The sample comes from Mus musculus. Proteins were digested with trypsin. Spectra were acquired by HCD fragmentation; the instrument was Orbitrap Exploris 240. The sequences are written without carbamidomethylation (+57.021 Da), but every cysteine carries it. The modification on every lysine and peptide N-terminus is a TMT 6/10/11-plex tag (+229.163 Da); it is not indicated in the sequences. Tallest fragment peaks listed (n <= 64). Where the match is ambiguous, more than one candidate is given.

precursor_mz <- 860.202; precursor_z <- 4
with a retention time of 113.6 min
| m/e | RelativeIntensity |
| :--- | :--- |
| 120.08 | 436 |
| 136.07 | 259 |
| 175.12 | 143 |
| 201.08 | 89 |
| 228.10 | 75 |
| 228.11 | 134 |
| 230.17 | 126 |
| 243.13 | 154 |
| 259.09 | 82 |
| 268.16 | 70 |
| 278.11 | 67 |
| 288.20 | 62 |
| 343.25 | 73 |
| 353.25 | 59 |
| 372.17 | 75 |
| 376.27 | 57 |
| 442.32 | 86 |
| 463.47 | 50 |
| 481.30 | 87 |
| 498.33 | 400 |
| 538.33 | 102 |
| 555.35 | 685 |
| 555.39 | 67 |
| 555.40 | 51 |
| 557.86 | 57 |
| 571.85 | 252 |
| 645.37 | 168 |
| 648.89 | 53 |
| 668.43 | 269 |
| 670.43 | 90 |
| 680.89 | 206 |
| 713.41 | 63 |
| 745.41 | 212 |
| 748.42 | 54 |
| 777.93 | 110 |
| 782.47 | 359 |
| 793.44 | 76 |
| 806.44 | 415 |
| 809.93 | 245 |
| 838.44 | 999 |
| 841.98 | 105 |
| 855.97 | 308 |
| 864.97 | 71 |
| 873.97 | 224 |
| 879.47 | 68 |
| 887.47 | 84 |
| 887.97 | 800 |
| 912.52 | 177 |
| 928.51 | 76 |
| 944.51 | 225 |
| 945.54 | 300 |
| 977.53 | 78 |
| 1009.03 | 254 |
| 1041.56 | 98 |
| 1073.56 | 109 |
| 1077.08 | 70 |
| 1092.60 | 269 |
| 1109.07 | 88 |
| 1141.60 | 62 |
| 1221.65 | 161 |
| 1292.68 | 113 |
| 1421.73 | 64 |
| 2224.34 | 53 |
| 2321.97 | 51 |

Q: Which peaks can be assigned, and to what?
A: 175.12 [y1], 288.20 [y2], 498.33 [y4], 555.35 [y5], 668.43 [y6], 782.47 [y7], 945.54 [y8], 1092.60 [y9], 1221.65 [y10], 1292.68 [y11], 1421.73 [y12], 343.25 [b1], 442.32 [b2], 555.40 [b3], 670.43 [b4], 571.85 [b6++], 645.37 [b7++], 680.89 [b8++], 745.41 [b9++], 809.93 [b10++], 838.44 [b11++], 887.97 [b12++], 944.51 [b13++], 1009.03 [b14++], 1073.56 [b15++], 1109.07 [b16++], 481.30 [y4-NH3], 538.33 [y5-NH3], 928.51 [y8-NH3], 879.47 [b12-NH3++], 201.08 [int(AE)], 243.13 [int(LE)], 259.09 [int(EE)], 268.16 [int(IGP)], 278.11 [int(YN)], 372.17 [int(LEE)], 120.08 [immonium F], 136.07 [immonium Y], 230.17 [whole tag]

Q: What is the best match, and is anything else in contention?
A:
  LVLDKDM[Oxidation]AEEGVLEEAEFYNIGPLIR [secure, 99%]

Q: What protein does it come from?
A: Potassium channel tetramerisation domain containing 17 (Kctd17, E0CYQ0), residues 90 to 115.

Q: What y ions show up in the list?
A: y1, y2, y4, y5, y6, y7, y8, y9, y10, y11 and y12.